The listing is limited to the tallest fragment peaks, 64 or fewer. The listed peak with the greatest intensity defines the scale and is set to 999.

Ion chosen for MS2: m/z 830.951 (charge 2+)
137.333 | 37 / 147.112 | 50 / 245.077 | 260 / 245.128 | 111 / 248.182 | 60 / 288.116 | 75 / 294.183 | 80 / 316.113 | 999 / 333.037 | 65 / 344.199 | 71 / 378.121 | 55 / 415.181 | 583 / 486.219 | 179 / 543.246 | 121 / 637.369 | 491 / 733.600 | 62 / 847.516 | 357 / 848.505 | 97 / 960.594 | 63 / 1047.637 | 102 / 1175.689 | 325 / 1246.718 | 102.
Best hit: [+27.9949]-SEAVAGASLPLPFVFK - 90%
Molecular formula: C79H121N17O22
Share of listed intensity explained: 91%
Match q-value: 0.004
From protein: 60S ribosomal protein L4 (LOC113508986, A0A7E5X5U8)
Position in protein: 17-32
Organism: Trichoplusia ni
Precursor neutral mass: 1659.887 Da
Fragment ions:
147.112	y1
245.077	b2
245.128	PF internal
288.116	a3
294.183	y2
316.113	b3
344.199	PFV internal
415.181	b4
486.219	b5
543.246	b6
637.369	y5
847.516	y7
960.594	y8
1047.637	y9
1175.689	y11
1246.718	y12

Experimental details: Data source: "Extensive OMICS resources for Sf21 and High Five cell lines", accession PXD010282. The study's record names Spodoptera frugiperda and Trichoplusia ni. Conditions of this sample: strain: High Five; material: cells; extract: tryptic peptides, high pH reversed-phase prefractionated; method: MaxQuant Andromeda peak list, HCD FTMS. The enzyme used for digestion was trypsin. Where isotope peaks gave a fragment's charge, it was converted to its singly charged m/z.